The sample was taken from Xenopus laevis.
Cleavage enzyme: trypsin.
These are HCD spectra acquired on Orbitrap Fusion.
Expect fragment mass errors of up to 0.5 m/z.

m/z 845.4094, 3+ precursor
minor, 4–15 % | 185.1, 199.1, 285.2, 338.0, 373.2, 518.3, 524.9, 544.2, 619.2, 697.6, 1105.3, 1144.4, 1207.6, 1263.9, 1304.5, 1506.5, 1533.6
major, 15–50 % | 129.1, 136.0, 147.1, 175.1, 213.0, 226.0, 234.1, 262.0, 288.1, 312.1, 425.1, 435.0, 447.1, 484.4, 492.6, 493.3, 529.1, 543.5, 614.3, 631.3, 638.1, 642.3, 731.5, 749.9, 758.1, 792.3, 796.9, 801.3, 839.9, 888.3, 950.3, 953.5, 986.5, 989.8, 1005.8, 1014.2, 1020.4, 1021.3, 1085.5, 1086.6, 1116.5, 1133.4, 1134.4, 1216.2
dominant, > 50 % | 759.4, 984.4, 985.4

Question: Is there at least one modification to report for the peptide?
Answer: None to report.

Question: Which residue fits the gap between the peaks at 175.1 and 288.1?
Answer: gap=113.0; residue=leucine or isoleucine (L/I); residue mass=113.1

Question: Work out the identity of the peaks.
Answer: Imm-Y (136.0) | y1 (175.1) | b3 2+ (213.0) | a2 (234.1) | b2 (262.0) | y2 (288.1) | b3 (425.1) | y8 2+ (492.6) | y4 (518.3) | y9 2+ (543.5) | y5-NH3 (614.3) | y5 (631.3) | y13 2+ (758.1) | y6 (759.4) | a6 (792.3) | b15 2+ (888.3) | y8 (984.4) | b8 (1020.4) | b8 iso1 (1021.3) | y9 (1085.5) | b9-NH3 (1116.5) | b9 (1133.4) | b13-NH3 (1533.6)

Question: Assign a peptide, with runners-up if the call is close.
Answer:
* NFYEEHEAITSQTPQQITELR	0.99

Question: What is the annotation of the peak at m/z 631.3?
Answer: The signal at m/z 631.3 corresponds to y5, namely the last 5 residues (ITELR), charge 1+.

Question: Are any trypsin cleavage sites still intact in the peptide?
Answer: Zero missed sites.